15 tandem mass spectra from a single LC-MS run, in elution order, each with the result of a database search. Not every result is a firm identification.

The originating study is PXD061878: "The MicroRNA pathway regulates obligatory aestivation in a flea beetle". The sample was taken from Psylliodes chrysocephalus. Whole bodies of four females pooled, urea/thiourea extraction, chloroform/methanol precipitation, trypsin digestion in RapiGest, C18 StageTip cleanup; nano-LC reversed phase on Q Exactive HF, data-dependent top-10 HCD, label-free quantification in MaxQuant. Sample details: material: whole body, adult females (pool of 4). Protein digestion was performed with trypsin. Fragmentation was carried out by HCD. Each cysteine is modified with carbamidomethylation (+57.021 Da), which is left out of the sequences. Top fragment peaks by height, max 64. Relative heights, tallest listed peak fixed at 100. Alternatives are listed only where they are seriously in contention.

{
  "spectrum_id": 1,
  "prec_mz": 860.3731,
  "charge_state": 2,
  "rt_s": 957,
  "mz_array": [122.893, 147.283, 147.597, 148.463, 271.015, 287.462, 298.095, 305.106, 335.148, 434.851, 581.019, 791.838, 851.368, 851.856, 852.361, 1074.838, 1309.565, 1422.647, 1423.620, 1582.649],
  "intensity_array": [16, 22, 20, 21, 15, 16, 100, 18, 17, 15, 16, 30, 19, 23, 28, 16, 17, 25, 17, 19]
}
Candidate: HCLTGDCGNKLECR
Confidence: strong
Mods: only the fixed ones | Molecular formula: C66H110N24O24S3 | Theoretical neutral mass: 1718.7287 Da | Explained intensity: 59% | Backbone bonds with an ion: 4 of 13 | Order not fixed by the main ion series: T4-E12, C13-R14
Marked peaks:
298.095  b2+
335.148  y2+
791.838  y13++
851.368  precursor-H2O++
851.856  precursor-NH3++
852.361  precursor-NH3++ M+1
1309.565  y11+
1422.647  y12+
1582.649  y13+

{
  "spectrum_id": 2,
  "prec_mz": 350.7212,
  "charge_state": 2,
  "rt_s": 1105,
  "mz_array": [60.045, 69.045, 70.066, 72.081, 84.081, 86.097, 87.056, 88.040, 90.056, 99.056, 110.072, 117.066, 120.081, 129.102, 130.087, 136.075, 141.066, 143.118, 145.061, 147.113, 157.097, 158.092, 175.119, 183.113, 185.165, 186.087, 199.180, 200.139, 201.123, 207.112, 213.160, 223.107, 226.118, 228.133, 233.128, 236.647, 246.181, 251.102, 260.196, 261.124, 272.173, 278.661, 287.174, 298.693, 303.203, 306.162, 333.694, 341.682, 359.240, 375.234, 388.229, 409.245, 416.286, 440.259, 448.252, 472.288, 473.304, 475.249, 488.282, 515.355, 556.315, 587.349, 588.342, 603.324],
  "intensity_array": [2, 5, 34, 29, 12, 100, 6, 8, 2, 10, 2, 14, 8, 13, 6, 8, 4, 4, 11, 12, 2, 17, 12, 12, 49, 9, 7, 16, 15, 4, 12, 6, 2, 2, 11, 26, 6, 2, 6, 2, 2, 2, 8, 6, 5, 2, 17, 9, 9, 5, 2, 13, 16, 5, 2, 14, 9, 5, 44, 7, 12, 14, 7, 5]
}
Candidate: NAVGVLK
Confidence: very weak
Marked peaks:
72.081  imm V
84.081  imm K-NH3
86.097  imm L/I
87.056  a1+
129.102  y1-H2O+
130.087  y1-NH3+
147.113  y1+
158.092  a2+
186.087  b2+
228.133  int. AVG
260.196  y2+
416.286  y4+
515.355  y5+

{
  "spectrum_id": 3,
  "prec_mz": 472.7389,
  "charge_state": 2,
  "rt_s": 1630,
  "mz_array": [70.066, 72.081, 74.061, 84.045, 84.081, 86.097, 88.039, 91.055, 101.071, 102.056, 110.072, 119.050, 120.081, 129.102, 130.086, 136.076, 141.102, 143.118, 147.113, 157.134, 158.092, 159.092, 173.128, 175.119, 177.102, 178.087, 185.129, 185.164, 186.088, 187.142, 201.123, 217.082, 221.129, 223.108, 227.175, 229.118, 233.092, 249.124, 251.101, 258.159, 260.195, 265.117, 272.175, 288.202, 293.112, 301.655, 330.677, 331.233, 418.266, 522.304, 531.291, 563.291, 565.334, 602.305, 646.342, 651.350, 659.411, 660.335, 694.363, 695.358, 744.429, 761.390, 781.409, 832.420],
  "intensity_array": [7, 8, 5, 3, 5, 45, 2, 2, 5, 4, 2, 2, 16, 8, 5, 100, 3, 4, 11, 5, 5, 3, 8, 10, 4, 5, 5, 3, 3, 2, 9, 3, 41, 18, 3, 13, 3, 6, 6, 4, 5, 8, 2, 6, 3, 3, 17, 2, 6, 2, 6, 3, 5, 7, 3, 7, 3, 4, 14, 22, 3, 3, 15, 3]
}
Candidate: YSEFSALK
Confidence: very strong
Mods: none | Molecular formula: C44H65N9O14 | Theoretical neutral mass: 943.4651 Da | Explained intensity: 51% | Backbone bonds with an ion: 7 of 7 | Order not fixed by the main ion series: none
Marked peaks:
84.045  imm E-H2O
84.081  imm K-NH3
86.097  imm L/I
102.056  imm E
120.081  imm F
129.102  y1-H2O+
130.086  y1-NH3+
136.076  imm Y
147.113  y1+
157.134  int. AL-CO
185.129  int. AL
201.123  y4-NH3++
217.082  int. SE
223.108  a2+
233.092  b2-H2O+
251.101  b2+
260.195  y2+
331.233  y3+
418.266  y4+
565.334  y5+
781.409  y7+

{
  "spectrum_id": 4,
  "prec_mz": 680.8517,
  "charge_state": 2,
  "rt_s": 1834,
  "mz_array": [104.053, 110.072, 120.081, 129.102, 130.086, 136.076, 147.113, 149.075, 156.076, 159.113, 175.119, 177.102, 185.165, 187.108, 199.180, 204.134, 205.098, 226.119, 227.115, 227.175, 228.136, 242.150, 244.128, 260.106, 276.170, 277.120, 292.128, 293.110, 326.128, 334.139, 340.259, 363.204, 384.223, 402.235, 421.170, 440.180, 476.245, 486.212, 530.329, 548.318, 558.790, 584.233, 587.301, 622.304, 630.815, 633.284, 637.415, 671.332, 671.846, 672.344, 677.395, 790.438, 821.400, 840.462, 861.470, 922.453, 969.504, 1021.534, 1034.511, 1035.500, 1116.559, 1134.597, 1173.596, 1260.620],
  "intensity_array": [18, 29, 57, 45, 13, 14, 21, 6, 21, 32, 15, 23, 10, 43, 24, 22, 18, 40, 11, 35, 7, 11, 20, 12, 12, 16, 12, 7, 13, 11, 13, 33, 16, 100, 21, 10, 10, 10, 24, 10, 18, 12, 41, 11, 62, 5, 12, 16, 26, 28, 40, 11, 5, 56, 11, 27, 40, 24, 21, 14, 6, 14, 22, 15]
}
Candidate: VSGFEYFKPTGK as its M+1 isotope
Confidence: strong
Mods: none | Molecular formula: C65H94N14O18 | Theoretical neutral mass: 1358.6871 Da | Explained intensity: 62% | Backbone bonds with an ion: 10 of 11 | Order not fixed by the main ion series: P9-T10
Marked peaks:
120.081  imm F
129.102  y1-H2O+
130.086  y1-NH3+
136.076  imm Y
147.113  y1+
159.113  a2+
177.102  int. GF-CO
187.108  b2+
204.134  y2+
205.098  int. GF
226.119  b3-H2O+
244.128  b3+
276.170  int. FK
277.120  int. FE
292.128  int. SGF
334.139  int. GFE
384.223  y4-H2O+
402.235  y4+
421.170  int. SGFE
440.180  int. FEY
530.329  y5+
558.790  y9++
587.301  y10++
622.304  y11-NH3++
630.815  y11++
677.395  y6+
840.462  y7+
969.504  y8+
1173.596  y10+
1260.620  y11+

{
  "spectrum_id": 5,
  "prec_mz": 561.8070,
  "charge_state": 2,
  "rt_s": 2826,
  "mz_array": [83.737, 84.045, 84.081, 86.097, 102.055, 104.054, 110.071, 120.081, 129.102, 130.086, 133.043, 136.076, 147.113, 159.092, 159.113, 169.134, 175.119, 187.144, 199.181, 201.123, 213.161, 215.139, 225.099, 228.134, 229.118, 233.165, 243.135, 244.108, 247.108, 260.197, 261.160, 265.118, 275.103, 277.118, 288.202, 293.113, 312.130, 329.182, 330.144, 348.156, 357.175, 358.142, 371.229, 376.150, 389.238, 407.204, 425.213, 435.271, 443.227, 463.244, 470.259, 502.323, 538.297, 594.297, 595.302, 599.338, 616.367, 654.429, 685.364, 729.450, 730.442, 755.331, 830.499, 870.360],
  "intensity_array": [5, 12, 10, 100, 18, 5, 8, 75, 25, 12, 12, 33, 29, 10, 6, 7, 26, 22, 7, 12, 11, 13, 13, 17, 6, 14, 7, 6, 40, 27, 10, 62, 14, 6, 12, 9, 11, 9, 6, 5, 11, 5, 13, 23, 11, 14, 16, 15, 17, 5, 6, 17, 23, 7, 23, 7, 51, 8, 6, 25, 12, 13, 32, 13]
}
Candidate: EYTLNLELK
Confidence: very strong
Mods: none | Molecular formula: C51H83N11O17 | Theoretical neutral mass: 1121.5968 Da | Explained intensity: 56% | Backbone bonds with an ion: 7 of 8 | Order not fixed by the main ion series: E1-Y2
Marked peaks:
84.045  imm E-H2O
84.081  imm K-NH3
86.097  imm L/I
102.055  a1+
129.102  y1-H2O+
130.086  y1-NH3+
136.076  imm Y
147.113  y1+
187.144  int. TL-CO
215.139  int. TL
228.134  int. LN
243.135  int. LE
260.197  y2+
265.118  a2+
275.103  b2-H2O+
293.113  b2+
329.182  int. TLN
357.175  int. NLE
371.229  y3-H2O+
376.150  b3-H2O+
389.238  y3+
470.259  int. LNLE
502.323  y4+
599.338  y5-NH3+
616.367  y5+
729.450  y6+
830.499  y7+
Apparently also in the isolation window: SHSIIFEDCCFLR (3+, m/z 561.93): y1+ 175.119, b2+ 225.099, y2+ 288.202, b3+ 312.130, b4+ 425.213, y3+ 435.271, b5+ 538.297, y4+ 595.302, b6+ 685.364, y5+ 755.331, y6+ 870.360

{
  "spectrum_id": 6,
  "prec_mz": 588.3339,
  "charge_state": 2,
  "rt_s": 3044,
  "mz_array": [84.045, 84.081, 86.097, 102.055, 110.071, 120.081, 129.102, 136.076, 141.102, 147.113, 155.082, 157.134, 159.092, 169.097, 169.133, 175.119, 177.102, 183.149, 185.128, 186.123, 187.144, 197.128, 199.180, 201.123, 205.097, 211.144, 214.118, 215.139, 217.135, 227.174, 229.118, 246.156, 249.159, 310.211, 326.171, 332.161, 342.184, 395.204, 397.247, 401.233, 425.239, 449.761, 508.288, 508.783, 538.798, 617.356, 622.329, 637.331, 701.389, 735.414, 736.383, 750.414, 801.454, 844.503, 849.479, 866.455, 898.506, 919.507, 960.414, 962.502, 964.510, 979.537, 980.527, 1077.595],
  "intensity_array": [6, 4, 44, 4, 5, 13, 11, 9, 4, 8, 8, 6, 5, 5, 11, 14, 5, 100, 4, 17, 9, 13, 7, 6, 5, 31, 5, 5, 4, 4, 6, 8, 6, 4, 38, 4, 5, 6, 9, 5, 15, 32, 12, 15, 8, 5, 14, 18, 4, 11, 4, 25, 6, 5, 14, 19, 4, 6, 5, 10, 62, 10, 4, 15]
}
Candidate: VPIMLGYNIR
Confidence: strong
Mods: none | Molecular formula: C54H90N14O13S | Theoretical neutral mass: 1174.6533 Da | Explained intensity: 21% | Backbone bonds with an ion: 6 of 9 | Order not fixed by the main ion series: G6-I9
Marked peaks:
86.097  imm L/I
136.076  imm Y
169.133  a2+
175.119  y1+
197.128  b2+
310.211  b3+
342.184  int. PIM
538.798  y9++
622.329  y5+
735.414  y6+
866.455  y7+
979.537  y8+

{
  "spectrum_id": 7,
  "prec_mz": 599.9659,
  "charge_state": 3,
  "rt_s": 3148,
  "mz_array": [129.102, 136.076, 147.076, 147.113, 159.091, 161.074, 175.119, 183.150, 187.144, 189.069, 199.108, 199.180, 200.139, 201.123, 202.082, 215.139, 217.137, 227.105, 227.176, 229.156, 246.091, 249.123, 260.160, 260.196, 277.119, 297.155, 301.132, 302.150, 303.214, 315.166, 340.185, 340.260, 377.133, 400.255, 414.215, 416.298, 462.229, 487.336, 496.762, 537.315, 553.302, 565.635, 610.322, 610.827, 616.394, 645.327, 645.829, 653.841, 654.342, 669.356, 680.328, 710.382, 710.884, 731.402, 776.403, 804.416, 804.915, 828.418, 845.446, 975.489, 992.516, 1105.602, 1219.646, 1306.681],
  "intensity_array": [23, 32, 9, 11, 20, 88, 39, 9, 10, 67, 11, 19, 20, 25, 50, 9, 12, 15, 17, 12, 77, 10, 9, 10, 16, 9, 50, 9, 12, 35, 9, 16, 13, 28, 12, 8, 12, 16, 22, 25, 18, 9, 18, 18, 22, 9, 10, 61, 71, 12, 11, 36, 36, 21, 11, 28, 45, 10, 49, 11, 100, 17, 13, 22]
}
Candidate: none found

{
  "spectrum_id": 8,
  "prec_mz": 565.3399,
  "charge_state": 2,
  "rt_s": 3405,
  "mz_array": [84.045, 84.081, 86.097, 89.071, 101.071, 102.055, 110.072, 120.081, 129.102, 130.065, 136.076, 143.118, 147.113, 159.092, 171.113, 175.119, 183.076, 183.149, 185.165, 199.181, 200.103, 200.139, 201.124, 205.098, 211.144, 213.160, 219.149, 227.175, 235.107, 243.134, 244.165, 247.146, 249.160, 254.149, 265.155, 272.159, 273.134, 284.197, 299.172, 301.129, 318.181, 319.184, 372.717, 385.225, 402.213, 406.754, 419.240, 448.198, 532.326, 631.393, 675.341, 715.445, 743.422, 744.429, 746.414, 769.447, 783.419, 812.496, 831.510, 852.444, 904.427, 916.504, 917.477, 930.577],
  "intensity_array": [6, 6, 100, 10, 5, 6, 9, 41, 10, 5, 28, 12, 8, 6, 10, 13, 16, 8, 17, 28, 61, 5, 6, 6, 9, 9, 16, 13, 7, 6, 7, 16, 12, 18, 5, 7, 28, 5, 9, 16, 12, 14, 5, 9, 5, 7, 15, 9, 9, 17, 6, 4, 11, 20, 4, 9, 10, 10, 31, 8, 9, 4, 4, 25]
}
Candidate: AQVSLVIPFR
Confidence: strong
Mods: none | Molecular formula: C53H88N14O13 | Theoretical neutral mass: 1128.6655 Da | Explained intensity: 41% | Backbone bonds with an ion: 6 of 9 | Order not fixed by the main ion series: A1-Q2, S4-L5, P8-F9
Marked peaks:
84.045  imm Q-NH3
86.097  imm L/I
101.071  imm Q
120.081  imm F
175.119  y1+
183.076  b2-NH3+
200.103  b2+
299.172  b3+
402.213  y3-NH3+
419.240  y3+
532.326  y4+
631.393  y5+
831.510  y7+
930.577  y8+

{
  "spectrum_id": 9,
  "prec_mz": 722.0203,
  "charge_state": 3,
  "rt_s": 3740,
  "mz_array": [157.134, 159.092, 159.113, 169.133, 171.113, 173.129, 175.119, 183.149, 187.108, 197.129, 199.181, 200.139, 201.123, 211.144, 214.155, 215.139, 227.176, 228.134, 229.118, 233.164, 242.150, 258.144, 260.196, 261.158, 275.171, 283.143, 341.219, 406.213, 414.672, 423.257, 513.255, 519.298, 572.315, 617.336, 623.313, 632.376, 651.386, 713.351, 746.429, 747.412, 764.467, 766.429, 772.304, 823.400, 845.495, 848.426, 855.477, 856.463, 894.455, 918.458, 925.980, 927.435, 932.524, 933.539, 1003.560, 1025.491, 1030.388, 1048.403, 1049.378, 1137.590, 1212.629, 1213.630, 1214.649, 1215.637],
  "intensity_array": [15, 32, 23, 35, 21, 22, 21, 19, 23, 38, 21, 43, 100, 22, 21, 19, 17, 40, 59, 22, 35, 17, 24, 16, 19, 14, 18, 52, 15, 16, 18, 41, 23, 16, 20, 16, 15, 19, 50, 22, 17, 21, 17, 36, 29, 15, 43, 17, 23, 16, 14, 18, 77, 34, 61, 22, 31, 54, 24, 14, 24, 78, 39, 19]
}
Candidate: QIESDDTGSDLASVNILMQK
Confidence: very strong
Mods: none | Molecular formula: C89H150N24O36S | Theoretical neutral mass: 2163.0365 Da | Explained intensity: 33% | Backbone bonds with an ion: 10 of 19 | Order not fixed by the main ion series: Q1-I2, E3-D10, Q19-K20
Marked peaks:
214.155  a2+
242.150  b2+
258.144  y2-NH3+
275.171  y2+
341.219  int. NIL
406.213  y3+
423.257  y7++
519.298  y4+
632.376  y5+
746.429  y6+
772.304  b7-NH3+
845.495  y7+
932.524  y8+
1003.560  y9+
1030.388  b10-H2O+
1048.403  b10+
1214.649  y11-NH3+

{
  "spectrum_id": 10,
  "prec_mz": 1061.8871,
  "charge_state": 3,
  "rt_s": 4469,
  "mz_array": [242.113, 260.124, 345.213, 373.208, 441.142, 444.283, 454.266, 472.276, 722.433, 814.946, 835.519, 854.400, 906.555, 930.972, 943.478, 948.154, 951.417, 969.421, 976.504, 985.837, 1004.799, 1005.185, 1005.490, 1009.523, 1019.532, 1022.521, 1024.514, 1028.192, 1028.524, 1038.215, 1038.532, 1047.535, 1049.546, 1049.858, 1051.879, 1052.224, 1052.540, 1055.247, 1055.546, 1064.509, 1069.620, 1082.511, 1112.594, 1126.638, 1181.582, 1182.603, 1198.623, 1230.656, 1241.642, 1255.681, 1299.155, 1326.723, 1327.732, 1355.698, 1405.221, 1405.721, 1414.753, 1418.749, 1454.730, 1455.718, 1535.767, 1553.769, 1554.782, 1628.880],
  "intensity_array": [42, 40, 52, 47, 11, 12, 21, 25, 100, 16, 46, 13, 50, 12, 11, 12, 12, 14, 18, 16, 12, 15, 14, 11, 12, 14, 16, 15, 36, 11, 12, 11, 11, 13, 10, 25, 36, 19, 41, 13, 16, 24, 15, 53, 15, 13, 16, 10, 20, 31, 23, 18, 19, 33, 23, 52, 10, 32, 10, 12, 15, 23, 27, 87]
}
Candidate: none found

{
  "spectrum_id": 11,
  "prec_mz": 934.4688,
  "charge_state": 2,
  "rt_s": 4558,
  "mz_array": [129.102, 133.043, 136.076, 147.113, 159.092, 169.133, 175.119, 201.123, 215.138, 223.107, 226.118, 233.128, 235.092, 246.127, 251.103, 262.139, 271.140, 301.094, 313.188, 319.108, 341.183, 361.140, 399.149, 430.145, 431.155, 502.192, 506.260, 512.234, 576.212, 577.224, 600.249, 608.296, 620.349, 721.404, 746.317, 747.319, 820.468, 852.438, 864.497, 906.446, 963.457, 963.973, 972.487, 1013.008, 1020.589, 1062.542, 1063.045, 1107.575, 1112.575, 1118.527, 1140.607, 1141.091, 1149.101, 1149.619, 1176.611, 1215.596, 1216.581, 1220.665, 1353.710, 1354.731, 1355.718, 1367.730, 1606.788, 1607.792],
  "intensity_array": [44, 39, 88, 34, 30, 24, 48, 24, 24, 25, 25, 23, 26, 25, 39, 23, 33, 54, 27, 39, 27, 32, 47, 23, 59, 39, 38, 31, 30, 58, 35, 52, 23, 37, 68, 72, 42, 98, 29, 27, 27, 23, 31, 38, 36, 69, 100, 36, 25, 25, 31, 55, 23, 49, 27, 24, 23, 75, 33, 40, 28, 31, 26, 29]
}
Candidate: SYSYFAESIVTGGFLAR
Confidence: strong
Mods: none | Molecular formula: C87H126N20O26 | Theoretical neutral mass: 1866.9152 Da | Explained intensity: 20% | Backbone bonds with an ion: 9 of 16 | Order not fixed by the main ion series: S1-Y2, S3-Y4, S8-I9, G12-A16
Marked peaks:
136.076  imm Y
175.119  y1+
223.107  a2+
251.103  b2+
620.349  y6+
721.404  y7+
820.468  y8+
1020.589  y10+
1149.619  y11+
1220.665  y12+
1367.730  y13+

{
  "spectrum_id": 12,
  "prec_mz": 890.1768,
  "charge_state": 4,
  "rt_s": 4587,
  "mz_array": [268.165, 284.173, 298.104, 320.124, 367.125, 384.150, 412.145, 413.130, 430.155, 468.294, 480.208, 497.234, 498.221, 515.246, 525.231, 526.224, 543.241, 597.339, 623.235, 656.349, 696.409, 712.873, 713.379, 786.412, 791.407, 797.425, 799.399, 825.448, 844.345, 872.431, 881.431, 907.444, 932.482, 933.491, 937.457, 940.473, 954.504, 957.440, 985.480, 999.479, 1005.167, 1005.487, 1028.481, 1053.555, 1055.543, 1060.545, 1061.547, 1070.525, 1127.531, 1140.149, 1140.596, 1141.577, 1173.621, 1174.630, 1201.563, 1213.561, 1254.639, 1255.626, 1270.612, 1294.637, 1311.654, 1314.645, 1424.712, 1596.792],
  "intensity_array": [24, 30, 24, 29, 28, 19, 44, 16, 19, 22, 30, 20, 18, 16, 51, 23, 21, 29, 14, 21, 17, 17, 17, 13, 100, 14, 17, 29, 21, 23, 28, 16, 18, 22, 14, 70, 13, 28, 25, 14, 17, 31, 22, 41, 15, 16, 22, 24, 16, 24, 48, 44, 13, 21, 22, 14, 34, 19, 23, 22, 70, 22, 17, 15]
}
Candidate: not identified

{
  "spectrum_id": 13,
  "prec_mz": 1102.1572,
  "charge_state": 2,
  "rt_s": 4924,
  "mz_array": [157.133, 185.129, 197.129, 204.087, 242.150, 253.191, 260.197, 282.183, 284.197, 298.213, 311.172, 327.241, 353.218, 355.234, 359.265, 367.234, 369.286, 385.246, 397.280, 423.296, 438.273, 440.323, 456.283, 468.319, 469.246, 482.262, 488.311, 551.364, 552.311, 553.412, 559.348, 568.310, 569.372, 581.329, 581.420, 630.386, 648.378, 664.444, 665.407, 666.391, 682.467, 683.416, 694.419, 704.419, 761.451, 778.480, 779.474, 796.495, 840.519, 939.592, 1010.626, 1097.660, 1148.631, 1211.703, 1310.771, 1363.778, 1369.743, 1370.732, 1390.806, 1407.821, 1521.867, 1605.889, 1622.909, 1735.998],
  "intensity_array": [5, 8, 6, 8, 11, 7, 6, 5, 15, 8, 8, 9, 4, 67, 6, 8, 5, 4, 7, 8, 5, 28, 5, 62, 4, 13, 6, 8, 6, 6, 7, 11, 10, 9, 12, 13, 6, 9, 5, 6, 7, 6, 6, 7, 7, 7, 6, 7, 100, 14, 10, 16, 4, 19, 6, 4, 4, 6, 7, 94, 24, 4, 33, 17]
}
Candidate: no peptide assigned

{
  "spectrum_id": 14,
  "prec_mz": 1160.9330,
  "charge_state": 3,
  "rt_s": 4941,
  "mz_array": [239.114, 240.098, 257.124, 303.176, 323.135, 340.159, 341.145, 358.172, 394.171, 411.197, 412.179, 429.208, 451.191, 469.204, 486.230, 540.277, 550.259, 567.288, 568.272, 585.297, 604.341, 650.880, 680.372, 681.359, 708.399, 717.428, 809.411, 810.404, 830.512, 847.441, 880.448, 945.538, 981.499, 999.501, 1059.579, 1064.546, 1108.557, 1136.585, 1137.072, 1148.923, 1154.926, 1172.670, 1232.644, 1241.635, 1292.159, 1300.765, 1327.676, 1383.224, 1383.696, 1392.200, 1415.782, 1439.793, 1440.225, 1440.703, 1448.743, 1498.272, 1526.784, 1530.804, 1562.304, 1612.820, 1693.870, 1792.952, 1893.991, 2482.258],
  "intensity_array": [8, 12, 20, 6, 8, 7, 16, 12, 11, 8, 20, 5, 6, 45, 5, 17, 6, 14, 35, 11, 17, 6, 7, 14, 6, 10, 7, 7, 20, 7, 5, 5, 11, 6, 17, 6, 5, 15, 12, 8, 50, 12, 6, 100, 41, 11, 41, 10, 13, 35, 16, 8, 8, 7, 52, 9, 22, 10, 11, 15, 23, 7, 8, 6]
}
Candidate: unidentified

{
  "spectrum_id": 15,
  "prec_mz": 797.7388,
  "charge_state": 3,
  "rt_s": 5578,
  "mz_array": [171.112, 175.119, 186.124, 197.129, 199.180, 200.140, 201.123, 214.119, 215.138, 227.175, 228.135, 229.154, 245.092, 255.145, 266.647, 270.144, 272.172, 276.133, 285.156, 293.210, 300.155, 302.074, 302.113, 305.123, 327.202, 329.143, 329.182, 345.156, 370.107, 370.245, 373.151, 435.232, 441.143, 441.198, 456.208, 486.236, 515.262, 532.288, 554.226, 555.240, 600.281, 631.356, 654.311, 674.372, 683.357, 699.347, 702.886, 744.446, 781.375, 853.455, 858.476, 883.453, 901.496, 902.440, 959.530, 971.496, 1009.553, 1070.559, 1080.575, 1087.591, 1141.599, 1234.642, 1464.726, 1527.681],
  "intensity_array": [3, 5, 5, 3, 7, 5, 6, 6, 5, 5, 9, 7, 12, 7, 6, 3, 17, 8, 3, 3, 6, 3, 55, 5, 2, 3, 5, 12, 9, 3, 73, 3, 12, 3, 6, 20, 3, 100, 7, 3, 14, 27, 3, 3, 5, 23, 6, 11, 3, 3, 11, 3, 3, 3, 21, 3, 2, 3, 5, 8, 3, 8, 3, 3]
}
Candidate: no peptide assigned